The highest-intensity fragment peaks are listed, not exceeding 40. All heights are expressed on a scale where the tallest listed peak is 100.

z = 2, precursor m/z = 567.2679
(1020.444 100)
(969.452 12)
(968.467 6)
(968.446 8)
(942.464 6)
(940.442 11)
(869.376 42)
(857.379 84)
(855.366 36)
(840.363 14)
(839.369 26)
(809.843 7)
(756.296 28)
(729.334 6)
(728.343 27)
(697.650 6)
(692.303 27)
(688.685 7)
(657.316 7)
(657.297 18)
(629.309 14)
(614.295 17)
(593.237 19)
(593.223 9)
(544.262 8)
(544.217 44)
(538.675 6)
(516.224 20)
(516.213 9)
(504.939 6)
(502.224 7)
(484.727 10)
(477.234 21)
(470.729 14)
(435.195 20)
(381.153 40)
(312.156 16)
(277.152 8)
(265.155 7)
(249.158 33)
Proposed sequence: IYENHPDVF [99%]
Molecular formula: C53H72N12O16; Precursor error: +2.0 ppm; Bond coverage: 7 of 8; Order not shown by the fragments: P6-D7
Matched peaks: y8 1020.444, y7 857.379, internal YENH 544.217, b7 869.376, internal ENH 381.153, a2 249.158, y6 728.343, y7-H2O 839.369, y4 477.234, b7++ 435.195, b5 657.297, y5 614.295, internal PDV 312.156, y7-NH3 840.363, b8++ 484.727, b2 277.152, b8 968.446, y2 265.155, b4-H2O 502.224

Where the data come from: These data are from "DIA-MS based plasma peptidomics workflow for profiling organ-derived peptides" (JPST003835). Sample source (organism): Mus musculus. Digestion: none; peptides measured without protease treatment. Instrument used: timsTOF HT.